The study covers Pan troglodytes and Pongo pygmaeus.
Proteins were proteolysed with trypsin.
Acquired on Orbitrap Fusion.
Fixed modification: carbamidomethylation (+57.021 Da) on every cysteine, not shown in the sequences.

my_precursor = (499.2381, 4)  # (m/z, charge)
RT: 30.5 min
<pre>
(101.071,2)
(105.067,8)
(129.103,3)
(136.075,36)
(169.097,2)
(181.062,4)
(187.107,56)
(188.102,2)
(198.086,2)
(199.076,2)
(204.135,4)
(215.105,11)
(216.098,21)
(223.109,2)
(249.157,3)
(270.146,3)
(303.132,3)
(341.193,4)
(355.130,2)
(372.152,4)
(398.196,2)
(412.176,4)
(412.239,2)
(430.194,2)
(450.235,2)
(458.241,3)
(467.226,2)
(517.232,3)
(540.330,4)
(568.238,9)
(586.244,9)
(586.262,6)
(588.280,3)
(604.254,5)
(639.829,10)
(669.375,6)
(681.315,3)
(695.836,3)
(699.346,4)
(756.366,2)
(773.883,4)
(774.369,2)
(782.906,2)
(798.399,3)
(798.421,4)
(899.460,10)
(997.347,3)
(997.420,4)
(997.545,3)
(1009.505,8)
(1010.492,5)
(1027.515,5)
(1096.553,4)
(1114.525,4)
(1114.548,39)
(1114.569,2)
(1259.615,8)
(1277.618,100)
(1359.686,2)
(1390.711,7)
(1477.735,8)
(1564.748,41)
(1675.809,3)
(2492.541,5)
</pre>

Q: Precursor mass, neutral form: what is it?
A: 1992.923 Da, calculated as (m/z − 1.00728) × 4.

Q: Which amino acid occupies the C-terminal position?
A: Lysine (K)

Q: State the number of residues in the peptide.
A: Residue count: 18.

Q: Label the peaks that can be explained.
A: y2 +GK 204.14; y3 +H 341.19; y5 +KA 540.33; y6 +E 669.38; y7 +E 798.42; y8 +T 899.46; y8^2+ 450.24; y9 +Q 1027.52; y10 +S 1114.55; y11 +Y 1277.62; y12 +I 1390.71; y13 +S 1477.74; y14 +S 1564.75; b2 +DV 215.11; b4 +SQ 430.19; b5 +S 517.23; b6 +S 604.25; y1-H2O 129.10; y9-H2O 1009.51; y9-NH3 1010.49; y10-H2O 1096.55; y11-H2O 1259.62; y14-H2O^2+ 773.88; y14-NH3^2+ 774.37; y15-NH3 1675.81; b4-H2O 412.18; b6-H2O 586.24; a2 187.11; SQ-CO internal 188.10; SQ-H2O internal 198.09; SQ internal 216.10; SQS internal 303.13; Imm-Q 101.07; Imm-Y 136.08

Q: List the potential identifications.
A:
  DVSQSSIYSQTEEKAHGK (high)

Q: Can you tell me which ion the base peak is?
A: Peak at m/z 1277.618, assigned y11: the last 11 residues (YSQTEEKAHGK), charge 1+.